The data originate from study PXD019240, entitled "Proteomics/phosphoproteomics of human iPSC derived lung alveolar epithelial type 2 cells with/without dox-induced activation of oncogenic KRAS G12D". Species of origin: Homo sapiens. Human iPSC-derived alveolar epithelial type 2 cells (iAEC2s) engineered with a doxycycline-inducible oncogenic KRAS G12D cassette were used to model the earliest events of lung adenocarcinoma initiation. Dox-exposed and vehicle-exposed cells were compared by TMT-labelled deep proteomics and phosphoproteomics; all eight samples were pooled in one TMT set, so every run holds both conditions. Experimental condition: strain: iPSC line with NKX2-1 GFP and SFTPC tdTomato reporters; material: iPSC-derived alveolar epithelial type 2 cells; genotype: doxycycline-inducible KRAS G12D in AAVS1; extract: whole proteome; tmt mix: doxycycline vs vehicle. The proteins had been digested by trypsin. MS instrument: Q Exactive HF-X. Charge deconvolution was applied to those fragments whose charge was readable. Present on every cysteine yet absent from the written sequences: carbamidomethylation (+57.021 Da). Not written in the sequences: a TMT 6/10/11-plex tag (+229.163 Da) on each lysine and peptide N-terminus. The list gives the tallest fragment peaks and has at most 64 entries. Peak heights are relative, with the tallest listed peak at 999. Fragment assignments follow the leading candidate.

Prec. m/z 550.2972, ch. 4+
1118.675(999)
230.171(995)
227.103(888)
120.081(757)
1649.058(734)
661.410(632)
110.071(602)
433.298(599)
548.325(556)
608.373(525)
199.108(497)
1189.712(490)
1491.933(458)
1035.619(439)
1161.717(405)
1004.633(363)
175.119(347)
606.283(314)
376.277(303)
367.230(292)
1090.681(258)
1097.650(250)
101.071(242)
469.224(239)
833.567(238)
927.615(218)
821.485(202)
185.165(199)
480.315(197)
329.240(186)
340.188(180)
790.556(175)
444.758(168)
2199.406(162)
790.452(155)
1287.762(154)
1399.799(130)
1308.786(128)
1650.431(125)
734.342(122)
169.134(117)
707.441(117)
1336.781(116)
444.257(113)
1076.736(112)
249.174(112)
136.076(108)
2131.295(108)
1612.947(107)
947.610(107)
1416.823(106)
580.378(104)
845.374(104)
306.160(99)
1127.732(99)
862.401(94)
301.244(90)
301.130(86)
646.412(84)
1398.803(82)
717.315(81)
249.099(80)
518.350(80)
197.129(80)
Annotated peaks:
175.119	y1
306.160	y2
469.224	y3
606.283	y4
734.342	y5
862.401	y6
329.240	b1
833.567	b3
947.610	b4
1004.633	b5
1118.675	b6
1189.712	b7
1336.781	b8
717.315	y5-NH3
845.374	y6-NH3
301.244	a1
1090.681	a6
1161.717	a7
1308.786	a8
101.071	immonium Q
110.071	immonium H
120.081	immonium F
136.076	immonium Y
230.171	intact tag
Likeliest peptide: VFKNGNAFQQHYMR
Chance of being right: 99%
Mods: only the fixed ones | Chemical formula: C94[13C]8H154N26[15N]2O24S | Observed mass: 2197.160 Da | Residues the ladder does not order: F2-K3